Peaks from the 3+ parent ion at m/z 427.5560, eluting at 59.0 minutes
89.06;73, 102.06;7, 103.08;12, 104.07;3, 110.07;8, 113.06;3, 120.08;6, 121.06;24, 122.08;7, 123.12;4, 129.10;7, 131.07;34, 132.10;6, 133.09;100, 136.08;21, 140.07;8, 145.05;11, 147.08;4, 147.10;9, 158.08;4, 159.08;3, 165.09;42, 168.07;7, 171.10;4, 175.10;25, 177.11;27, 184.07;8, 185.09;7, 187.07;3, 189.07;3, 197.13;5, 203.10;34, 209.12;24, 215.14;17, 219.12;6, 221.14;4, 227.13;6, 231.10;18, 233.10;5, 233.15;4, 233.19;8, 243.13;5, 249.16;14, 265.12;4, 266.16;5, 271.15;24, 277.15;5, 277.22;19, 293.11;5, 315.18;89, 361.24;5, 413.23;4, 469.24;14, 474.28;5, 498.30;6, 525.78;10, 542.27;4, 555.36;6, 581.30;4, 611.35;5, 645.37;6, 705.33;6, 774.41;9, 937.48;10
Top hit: TEIYEFHKTL
P(correct): 99%
Calculated mass: 1279.6449 Da
Precursor mass error: +1.0 ppm
Share of listed intensity explained: 22%
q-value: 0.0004
Neutral mass: 1279.646 Da
Order taken from the database: T1-E2
Ions assigned: Imm-E 102.06 | Imm-H 110.07 | Imm-F 120.08 | y1 132.10 | Imm-Y 136.08 | a2 203.10 | y2-H2O 215.14 | b2 231.10 | y2 233.15 | y3 361.24 | internal FHK 413.23 | y7²⁺ 469.24 | y4 498.30 | y8²⁺ 525.78 | internal EFHK 542.27 | y9-H2O²⁺ 581.30 | y5 645.37 | y6 774.41 | y7 937.48

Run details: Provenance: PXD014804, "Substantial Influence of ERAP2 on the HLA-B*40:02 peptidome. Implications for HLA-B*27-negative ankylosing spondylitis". Source species: Homo sapiens. The sample: strain: HMy2.C1R transfected with HLA-B*40:02; material: B lymphoblastoid cells; extract: HLA class I-bound peptides (W6/32 immunoaffinity, acid elution). Take into account that no protease digestion was applied to these peptides. For these measurements the instrument was Q Exactive and fragmentation was done by HCD.